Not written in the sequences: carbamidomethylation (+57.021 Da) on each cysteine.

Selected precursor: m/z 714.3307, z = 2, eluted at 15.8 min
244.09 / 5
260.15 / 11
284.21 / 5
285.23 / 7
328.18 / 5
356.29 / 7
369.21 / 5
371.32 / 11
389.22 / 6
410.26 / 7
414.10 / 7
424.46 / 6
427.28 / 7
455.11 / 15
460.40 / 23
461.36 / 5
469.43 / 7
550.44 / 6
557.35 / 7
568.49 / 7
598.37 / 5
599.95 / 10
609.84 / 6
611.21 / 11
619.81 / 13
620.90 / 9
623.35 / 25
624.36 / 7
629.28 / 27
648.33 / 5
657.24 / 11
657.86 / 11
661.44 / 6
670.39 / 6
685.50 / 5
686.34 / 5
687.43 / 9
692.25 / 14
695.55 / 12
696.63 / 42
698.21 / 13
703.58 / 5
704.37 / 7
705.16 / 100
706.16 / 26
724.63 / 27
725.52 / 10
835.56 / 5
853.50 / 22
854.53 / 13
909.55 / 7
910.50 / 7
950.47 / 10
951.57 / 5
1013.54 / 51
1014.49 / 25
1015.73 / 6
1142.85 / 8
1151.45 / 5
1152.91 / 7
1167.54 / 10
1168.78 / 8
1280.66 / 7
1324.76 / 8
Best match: LGNECETYAEIK isolated at M+1
Conf.: 99%
Modified residues: only the fixed ones
Elemental formula: C60H95N15O23S
Monoisotopic mass: 1425.6446 Da
Intensity explained: 55%
Cleavages seen: 10 of 11
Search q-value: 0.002
Stretches of unproven order: G2-N3
Peak annotations: 260.15 -> y2 | 285.23 -> b3 | 371.32 -> y3-H2O | 389.22 -> y3 | 414.10 -> b4 | 427.28 -> y7^2 | 460.40 -> y4 | 461.36 -> y4 isotope | 557.35 -> b5-NH3 | 619.81 -> y10-H2O^2 | 623.35 -> y5 | 624.36 -> y5 isotope | 657.24 -> y11^2 | 685.50 -> b6-H2O | 686.34 -> b6-NH3 | 705.16 -> prec-H2O^2 | 724.63 -> y6 | 725.52 -> y6 isotope | 835.56 -> y7-H2O | 853.50 -> y7 | 854.53 -> y7 isotope | 950.47 -> b8-NH3 | 951.57 -> b8-NH3 isotope | 1013.54 -> y8 | 1014.49 -> y8 isotope | 1167.54 -> b10 | 1280.66 -> b11

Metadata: Enzymatic digestion was performed using trypsin. Instrument used: Orbitrap Exploris 480. Fragmentation used: CID. Fragment masses are of low resolution, good to about 0.5 m/z.